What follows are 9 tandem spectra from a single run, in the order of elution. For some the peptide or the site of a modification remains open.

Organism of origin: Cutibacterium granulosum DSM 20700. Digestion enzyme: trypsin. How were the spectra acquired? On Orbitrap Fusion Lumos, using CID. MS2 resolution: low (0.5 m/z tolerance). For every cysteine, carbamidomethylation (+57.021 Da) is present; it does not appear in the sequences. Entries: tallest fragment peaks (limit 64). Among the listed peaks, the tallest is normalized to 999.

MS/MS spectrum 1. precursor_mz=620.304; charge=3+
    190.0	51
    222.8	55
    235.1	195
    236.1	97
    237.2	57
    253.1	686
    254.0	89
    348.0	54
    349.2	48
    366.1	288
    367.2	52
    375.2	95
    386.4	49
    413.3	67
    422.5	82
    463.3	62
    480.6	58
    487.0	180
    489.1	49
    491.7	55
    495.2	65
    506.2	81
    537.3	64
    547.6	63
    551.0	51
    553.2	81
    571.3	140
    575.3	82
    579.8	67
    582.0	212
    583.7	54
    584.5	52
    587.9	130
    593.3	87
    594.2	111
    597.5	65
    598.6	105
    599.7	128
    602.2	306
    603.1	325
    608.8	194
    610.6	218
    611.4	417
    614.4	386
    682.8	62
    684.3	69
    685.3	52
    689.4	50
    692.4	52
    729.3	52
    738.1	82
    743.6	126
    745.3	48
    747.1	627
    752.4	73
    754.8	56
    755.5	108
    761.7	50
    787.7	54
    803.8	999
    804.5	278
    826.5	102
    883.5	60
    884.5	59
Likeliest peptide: DHIENNYQVEGDLRR isolated at M+1
Confidence: fairly high
Monoisotopic mass: 1856.8765 Da | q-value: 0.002 | Protein match: Small ribosomal subunit protein uS13 (rpsM, U1GDG8) | Taxon: Cutibacterium granulosum | Neutral mass: 1857.890 Da (M+1 peak)
Matched peaks:
803.8	y(13)^2
253.1	b(2)
747.1	y(12)^2
614.4	precursor-H2O^3
366.1	b(3)
235.1	b(2)-H2O
487.0	y(8)^2
755.5	b(13)-H2O^2
738.1	y(12)-H2O^2
422.5	y(7)^2
495.2	b(4)
367.2	b(3) iso1
745.3	y(6)

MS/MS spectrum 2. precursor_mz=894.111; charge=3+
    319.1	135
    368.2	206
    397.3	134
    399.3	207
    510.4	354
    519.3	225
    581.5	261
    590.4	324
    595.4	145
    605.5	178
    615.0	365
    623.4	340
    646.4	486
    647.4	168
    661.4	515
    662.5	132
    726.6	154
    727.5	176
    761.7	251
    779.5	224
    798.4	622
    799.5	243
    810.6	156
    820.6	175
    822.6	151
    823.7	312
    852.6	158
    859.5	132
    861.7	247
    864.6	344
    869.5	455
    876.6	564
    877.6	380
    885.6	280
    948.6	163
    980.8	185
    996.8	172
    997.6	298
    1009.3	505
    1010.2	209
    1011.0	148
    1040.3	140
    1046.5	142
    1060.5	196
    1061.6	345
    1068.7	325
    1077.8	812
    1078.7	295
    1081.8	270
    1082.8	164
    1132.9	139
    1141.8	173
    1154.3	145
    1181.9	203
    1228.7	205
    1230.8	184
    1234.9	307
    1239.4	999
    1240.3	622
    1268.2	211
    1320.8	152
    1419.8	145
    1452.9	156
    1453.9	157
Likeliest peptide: VIADKHGVQLFEDCAQAHAASIN(deam)GK
Confidence: fairly high
Monoisotopic mass: 2679.3075 Da | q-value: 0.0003 | Protein match: Aminotransferase DegT (L860_08845, A0A9X5LTF0) | Taxon: Cutibacterium granulosum | Neutral mass: 2679.311 Da
Matched peaks:
1239.4	b(23)^2
1077.8	y(20)^2
798.4	y(8)
661.4	y(7)
1009.3	y(19)^2
646.4	b(6)-H2O
869.5	y(9)
615.0	y(12)^2
1061.6	b(10)
1068.7	y(11)
590.4	y(6)
823.7	y(23)^3
1234.9	y(23)^2
997.6	y(10)
1081.8	b(20)^2
761.7	y(21)^3
799.5	y(8) iso1
519.3	y(5)
399.3	b(4)
1228.7	y(12)
1181.9	b(22)^2
980.8	y(18)^2
820.6	b(8)
1141.8	y(21)^2
948.6	b(9)
1453.9	b(13) iso1
1452.9	b(13)
810.6	y(15)^2
319.1	y(3)
662.5	y(7) iso1

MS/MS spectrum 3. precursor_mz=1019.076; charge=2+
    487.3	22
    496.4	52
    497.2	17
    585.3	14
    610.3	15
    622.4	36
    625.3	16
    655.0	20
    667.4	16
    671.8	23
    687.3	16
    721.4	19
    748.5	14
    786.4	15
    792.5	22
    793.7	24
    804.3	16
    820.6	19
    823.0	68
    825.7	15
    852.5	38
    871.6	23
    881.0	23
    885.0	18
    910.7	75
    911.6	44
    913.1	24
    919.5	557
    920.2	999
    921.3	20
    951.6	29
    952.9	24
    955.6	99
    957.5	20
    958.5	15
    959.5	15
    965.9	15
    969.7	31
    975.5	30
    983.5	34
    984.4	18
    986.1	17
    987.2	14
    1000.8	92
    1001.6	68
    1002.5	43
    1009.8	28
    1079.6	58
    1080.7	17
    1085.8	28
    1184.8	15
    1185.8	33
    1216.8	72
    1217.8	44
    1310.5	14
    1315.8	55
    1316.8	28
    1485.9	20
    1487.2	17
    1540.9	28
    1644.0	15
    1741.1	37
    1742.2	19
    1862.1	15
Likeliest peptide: VVPPGTGIVHQVNLEHLAR isolated at M+1
Confidence: high
Monoisotopic mass: 2035.1327 Da | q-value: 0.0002 | Protein match: Aconitate hydratase (acnA, U1GJL3) | Taxon: Cutibacterium granulosum | Neutral mass: 2036.137 Da (M+1 peak)
Matched peaks:
919.5	y(17)^2
910.7	y(17)-H2O^2
1216.8	y(10)
1079.6	y(9)
1315.8	y(11)
496.4	y(4)
1217.8	y(10) iso1
852.5	y(7)
1741.1	y(16)
951.6	y(8)
1540.9	b(15)
1316.8	y(11) iso1
1085.8	b(11)
1009.8	precursor-H2O^2
792.5	a(9)
1485.9	y(13)
820.6	b(9)
1742.2	y(16) iso1
497.2	y(4) iso1
1080.7	y(9) iso1
1862.1	b(18)

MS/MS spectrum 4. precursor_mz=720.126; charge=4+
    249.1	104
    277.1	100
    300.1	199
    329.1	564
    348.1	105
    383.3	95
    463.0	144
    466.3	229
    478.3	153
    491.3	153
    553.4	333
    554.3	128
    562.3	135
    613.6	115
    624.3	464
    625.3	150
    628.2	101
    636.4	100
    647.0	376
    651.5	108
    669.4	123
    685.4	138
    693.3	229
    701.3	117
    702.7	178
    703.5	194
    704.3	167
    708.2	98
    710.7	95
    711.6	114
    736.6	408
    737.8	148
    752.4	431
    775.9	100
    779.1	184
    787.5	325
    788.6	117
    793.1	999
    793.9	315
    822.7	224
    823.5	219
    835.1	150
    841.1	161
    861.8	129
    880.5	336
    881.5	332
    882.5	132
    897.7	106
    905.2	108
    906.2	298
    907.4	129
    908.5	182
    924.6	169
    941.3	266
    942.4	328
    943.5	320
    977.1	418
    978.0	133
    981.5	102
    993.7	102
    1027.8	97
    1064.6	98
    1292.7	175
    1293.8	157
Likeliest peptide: RLIGSFLHGSM(ox)ANALPMALGAQASHPGR isolated at M+1
Confidence: high
Monoisotopic mass: 2875.4698 Da | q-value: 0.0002 | Neutral mass: 2876.475 Da (M+1 peak)
Matched peaks:
793.1	b(15)^2
329.1	y(3)
624.3	y(6)
752.4	y(7)
977.1	y(20)^2
736.6	b(14)^2
647.0	y(13)^2
880.5	y(9)
553.4	y(5)
942.4	b(18)^2
787.5	b(7)
466.3	y(4)
703.5	y(14)^2
1292.7	y(13)
924.6	b(8)
1293.8	y(13) iso1
491.3	b(9)^2 or b(14)^3
625.3	y(6) iso1
463.0	b(8)^2
554.3	y(5) iso1
788.6	b(7) iso1
905.2	y(18)^2
981.5	b(9)
993.7	y(10)
277.1	y(5)^2
1064.6	y(11)
1027.8	b(20)^2
383.3	b(3)

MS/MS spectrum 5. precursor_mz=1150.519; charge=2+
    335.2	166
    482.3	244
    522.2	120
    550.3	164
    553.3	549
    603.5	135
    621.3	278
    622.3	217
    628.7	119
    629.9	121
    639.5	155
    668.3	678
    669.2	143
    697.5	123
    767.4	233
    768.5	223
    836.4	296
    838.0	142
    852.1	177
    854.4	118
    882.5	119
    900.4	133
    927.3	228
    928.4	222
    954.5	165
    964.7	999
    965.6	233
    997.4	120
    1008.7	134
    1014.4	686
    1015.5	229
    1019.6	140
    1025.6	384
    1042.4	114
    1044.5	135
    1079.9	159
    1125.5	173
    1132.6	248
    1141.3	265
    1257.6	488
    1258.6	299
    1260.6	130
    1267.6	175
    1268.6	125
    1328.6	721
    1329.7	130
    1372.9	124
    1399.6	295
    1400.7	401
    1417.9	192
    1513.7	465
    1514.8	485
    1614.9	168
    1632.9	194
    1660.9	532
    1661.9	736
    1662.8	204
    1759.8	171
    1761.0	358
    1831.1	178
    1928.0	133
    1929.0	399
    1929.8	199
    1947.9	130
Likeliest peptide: AAGTAPAVFNAANESCVDAFCR isolated at M+1
Confidence: high
Monoisotopic mass: 2298.0158 Da | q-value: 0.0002 | Protein match: 1-deoxy-D-xylulose 5-phosphate reductoisomerase (dxr, U1F937) | Taxon: Cutibacterium granulosum | Neutral mass: 2299.023 Da (M+1 peak)
Matched peaks:
964.7	y(17)^2
1328.6	y(11)
1014.4	y(8)
668.3	y(5)
553.3	y(4)
1660.9	y(14)
1257.6	y(10)
1514.8	b(16)-H2O
1513.7	y(13)
1025.6	b(12)-NH3
1258.6	y(10) iso1
1399.6	y(12)
1141.3	precursor-H2O^2
482.3	y(3)
767.4	y(6)
1015.5	y(8) iso1
927.3	y(7)
1125.5	y(9)-H2O
1759.8	y(15)
335.2	y(2)
954.5	b(11)-NH3
639.5	b(8)
669.2	y(5) iso1
1928.0	y(17)
900.4	b(10)
1947.9	b(20)-NH3
1329.7	y(11) iso1
997.4	y(8)-NH3
882.5	b(10)-H2O

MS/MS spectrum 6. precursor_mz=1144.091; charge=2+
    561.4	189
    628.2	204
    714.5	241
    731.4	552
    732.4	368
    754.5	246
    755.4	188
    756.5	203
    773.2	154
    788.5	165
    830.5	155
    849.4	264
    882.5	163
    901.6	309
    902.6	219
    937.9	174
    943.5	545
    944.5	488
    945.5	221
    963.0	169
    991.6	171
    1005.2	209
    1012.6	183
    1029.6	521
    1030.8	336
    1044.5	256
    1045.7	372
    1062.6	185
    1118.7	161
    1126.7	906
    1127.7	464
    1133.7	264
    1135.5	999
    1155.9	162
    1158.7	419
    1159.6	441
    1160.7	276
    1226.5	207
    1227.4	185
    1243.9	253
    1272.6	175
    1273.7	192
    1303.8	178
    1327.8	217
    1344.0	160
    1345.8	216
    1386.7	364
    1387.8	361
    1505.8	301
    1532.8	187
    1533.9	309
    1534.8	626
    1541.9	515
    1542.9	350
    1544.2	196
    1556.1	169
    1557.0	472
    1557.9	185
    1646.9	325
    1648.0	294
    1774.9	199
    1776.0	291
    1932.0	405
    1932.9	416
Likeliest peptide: NLKGVELFNLN(deam)TPDQLEDAR
Confidence: medium
Competing matches: NLKGVELFNLNTPDQ(deam)LEDAR (very low)
Neutral mass: 2286.167 Da
Matched peaks, taking the likeliest candidate:
1135.5	precursor-H2O^2
731.4	y(6)
943.5	y(8)
1557.0	b(14)
1159.6	y(10)
1932.9	y(17) iso1
1932.0	y(17)
1386.7	y(12)
1387.8	y(12) iso1
1646.9	y(14)
901.6	b(8)
1533.9	y(13)
1648.0	y(14) iso1
1776.0	y(15)
1160.7	y(10) iso1
1044.5	y(9)
754.5	b(7)
714.5	y(6)-NH3
902.6	b(8) iso1
1327.8	b(12)-NH3
1557.9	b(14) iso1
1272.6	y(11)

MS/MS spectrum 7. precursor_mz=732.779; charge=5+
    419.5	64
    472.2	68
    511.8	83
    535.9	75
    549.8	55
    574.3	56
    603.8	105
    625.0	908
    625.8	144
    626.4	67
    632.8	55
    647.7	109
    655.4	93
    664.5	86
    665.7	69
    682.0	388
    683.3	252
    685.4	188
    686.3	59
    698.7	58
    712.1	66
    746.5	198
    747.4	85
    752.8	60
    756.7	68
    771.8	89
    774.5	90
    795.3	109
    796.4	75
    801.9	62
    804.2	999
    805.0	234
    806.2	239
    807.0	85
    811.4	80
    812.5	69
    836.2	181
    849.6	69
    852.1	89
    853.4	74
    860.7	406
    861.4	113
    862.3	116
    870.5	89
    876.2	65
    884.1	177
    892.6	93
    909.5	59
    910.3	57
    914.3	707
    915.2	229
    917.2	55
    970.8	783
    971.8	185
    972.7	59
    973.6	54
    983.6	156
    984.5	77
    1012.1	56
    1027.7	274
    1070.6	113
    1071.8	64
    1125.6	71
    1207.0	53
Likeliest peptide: GVPSDTAHIIAGHLVAASELIDENPELANAHAQAAR isolated at M+1
Confidence: medium
Competing matches: GVPSDTAHIIAGHLVAASELIDEN(deam)PELANAHAQAAR (very low)
Deamidation and a 13C precursor both add about 1 Da.
Neutral mass: 3658.859 Da (M+1 peak)
Matched peaks, taking the likeliest candidate:
804.2	y(15)^2
625.0	y(12)^2
970.8	b(20)^2
914.3	b(19)^2
860.7	y(16)^2 or y(25)-H2O^3
682.0	y(13)^2
806.2	b(17)^2
746.5	y(14)^2
685.4	b(14)^2 or b(21)^3
647.7	b(20)^3
511.8	y(10)^2
849.6	b(18)^2
909.5	y(9)

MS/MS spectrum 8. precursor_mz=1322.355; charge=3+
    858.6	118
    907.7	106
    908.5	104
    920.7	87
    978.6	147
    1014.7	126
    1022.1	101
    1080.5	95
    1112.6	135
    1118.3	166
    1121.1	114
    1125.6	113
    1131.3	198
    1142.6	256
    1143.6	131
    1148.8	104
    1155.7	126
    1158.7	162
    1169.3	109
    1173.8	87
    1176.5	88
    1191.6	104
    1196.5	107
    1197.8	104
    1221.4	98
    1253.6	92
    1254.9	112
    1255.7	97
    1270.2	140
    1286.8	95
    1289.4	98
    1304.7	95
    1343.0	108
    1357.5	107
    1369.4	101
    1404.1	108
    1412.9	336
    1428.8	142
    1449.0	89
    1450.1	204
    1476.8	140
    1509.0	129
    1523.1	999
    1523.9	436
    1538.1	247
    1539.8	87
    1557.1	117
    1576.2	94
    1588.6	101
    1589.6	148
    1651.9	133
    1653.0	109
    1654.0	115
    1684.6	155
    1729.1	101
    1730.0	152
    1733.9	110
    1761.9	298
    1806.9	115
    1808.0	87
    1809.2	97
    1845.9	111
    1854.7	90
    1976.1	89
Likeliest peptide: FAIVDDQPQGAPGNLKPLIFNTAQSSFEAGYLAAALTK isolated at M+1
Confidence: medium
Competing matches: FAIVDDQPQGAPGNLKPLIFN(deam)TAQSSFEAGYLAAALTK (very low)
Deamidation and a 13C precursor both add about 1 Da.
Neutral mass: 3964.043 Da (M+1 peak)
Matched peaks, taking the likeliest candidate:
1142.6	b(11)
978.6	y(10)
1428.8	y(14)
1651.9	b(16)
1143.6	b(11) iso1
1014.7	b(9)
1557.1	y(15)
1125.6	b(11)-NH3
1254.9	y(12)
1169.3	b(22)^2
1653.0	b(16) iso1
907.7	y(9)
1588.6	y(31)^2
1729.1	y(17)
1221.4	y(23)^2
1539.8	y(30)^2 or y(15)-NH3

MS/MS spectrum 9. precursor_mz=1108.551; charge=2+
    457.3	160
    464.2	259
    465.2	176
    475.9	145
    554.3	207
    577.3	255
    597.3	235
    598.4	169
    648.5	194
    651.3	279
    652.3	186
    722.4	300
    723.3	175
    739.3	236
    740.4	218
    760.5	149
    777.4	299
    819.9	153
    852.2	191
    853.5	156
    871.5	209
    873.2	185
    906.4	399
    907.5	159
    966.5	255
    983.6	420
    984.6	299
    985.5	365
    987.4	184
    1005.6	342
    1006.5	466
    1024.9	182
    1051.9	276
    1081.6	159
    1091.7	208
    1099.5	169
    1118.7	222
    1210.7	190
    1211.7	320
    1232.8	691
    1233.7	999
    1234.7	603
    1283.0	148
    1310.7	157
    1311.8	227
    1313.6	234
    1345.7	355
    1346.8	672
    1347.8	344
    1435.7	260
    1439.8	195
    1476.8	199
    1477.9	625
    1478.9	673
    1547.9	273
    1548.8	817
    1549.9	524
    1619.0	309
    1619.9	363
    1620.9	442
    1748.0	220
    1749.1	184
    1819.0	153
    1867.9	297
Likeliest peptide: NPDAAQAAMLN(deam)IVEEALDAMK
Confidence: low
Competing matches: NPDAAQ(deam)AAMLNIVEEALDAMK (very low); N(deam)PDAAQAAMLNIVEEALDAMK (very low)
Protein match: GntR family transcriptional regulator (H641_07317, U1F9X6) | Taxon: Cutibacterium granulosum | Neutral mass: 2215.087 Da
Matched peaks, taking the likeliest candidate:
1233.7	y(11)
1548.8	y(14)
1478.9	y(13) iso1
1346.8	y(12)
1477.9	y(13)
1234.7	y(11) iso1
1549.9	y(14) iso1
1620.9	y(15) iso1
983.6	b(10)
906.4	y(8)
1619.9	y(15)
1347.8	y(12) iso1
1005.6	y(9)
1211.7	b(12)
722.4	b(8)-NH3
777.4	y(7)
984.6	b(10) iso1
1867.9	b(18)
651.3	b(7)-NH3
1051.9	y(20)^2
464.2	y(4)
577.3	y(5)
966.5	b(10)-NH3
739.3	b(8)
597.3	b(6)
1118.7	y(10)
1748.0	y(16)
1439.8	b(14)
648.5	y(6)
1749.1	y(16) iso1
723.3	b(8)-NH3 iso1
1099.5	precursor-H2O^2
1081.6	b(11)-NH3
907.5	y(8) iso1
1310.7	b(13)
853.5	b(9)-NH3
1819.0	y(17)
760.5	y(7)-NH3